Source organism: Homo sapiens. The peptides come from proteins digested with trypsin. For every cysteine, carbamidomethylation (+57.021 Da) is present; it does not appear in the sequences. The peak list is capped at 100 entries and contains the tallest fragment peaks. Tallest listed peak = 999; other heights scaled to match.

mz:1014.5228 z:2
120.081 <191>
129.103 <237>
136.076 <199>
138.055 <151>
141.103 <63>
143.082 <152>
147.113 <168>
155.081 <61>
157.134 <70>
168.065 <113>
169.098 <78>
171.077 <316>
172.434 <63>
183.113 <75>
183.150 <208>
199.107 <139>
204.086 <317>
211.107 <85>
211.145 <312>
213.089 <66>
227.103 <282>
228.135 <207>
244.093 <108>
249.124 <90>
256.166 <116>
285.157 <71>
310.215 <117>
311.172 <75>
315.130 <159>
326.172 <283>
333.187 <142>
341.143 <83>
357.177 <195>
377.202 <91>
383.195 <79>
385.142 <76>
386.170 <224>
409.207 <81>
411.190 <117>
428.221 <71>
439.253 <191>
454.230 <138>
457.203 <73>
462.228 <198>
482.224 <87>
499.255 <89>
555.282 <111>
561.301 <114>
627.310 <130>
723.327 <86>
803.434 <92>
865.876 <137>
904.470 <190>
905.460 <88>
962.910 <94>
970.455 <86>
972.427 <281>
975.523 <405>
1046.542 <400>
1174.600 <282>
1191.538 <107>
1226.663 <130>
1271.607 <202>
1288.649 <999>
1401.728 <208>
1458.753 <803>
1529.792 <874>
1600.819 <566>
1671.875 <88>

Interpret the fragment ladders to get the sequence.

The precursor at m/z 1014.5228, charge 2+, has a neutral mass of 2027.031 Da.

y-ion ladder, read starting at the C-terminus, from H2O plus a proton (19.018):
y ion 333.187: +314.169 = a mass that would fit K + W
y ion 462.228: +129.041 = tentatively E
y ion 561.301: +99.073 = V
y ion 803.434: +242.133 = a mass that would fit E + L/I, or K + N
y ion 904.470: +101.036 = T
y ion 975.523: +71.053 = A
y ion 1046.542: +71.019 = A
y ion 1174.600: +128.058 = Q
y ion 1288.649: +114.049 = N
y ion 1401.728: +113.079 = L/I
y ion 1458.753: +57.025 = G
y ion 1529.792: +71.039 = A
y ion 1600.819: +71.027 = A
y ion 1671.875: +71.056 = A
From the final y ion to the full peptide (MH+): 356.16 = a gap (residues unknown)

Series: b; read from: N-terminus; start: a proton (1.007):
b2 228.135: +227.128 = a mass that would fit A + R, or L/I + N, or Q + V
b3 357.177: +129.042 = E
b4 428.221: +71.044 = A
b5 499.255: +71.034 = A
b ion 627.310: +128.055 = a mass that would fit Q, or A + G

Combined: [227.128 Da]EAAAGLNQAAT[242.133 Da]V[129.041 Da][314.169 Da]. These steps give only the mass of each gap. Mass does not tell L from I, so L stands for either.

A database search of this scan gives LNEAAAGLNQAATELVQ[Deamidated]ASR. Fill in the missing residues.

LN accounts for the 227.128 gap (calc. 227.127).
EL accounts for the 242.133 gap (calc. 242.127).
Q[Deamidated] accounts for the 129.041 gap (calc. 129.043).
ASR accounts for the 314.169 gap (calc. 314.170).
Peptide mass: 2027.028 Da (calculated).

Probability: 99%
Annotated peaks:
m/z 333.187: y3
m/z 462.228: y4
m/z 561.301: y5
m/z 803.434: y7
m/z 904.470: y8
m/z 975.523: y9
m/z 1046.542: y10
m/z 1174.600: y11
m/z 1288.649: y12
m/z 1401.728: y13
m/z 1458.753: y14
m/z 1529.792: y15
m/z 1600.819: y16
m/z 1671.875: y17
m/z 228.135: b2
m/z 357.177: b3
m/z 428.221: b4
m/z 499.255: b5
m/z 627.310: b7
m/z 1271.607: y12-NH3
m/z 211.107: b2-NH3
m/z 411.190: b4-NH3
m/z 482.224: b5-NH3
m/z 143.082: internal-AA
m/z 244.093: internal-NE
m/z 285.157: internal-GLN
m/z 315.130: internal-NEA
m/z 386.170: internal-NEAA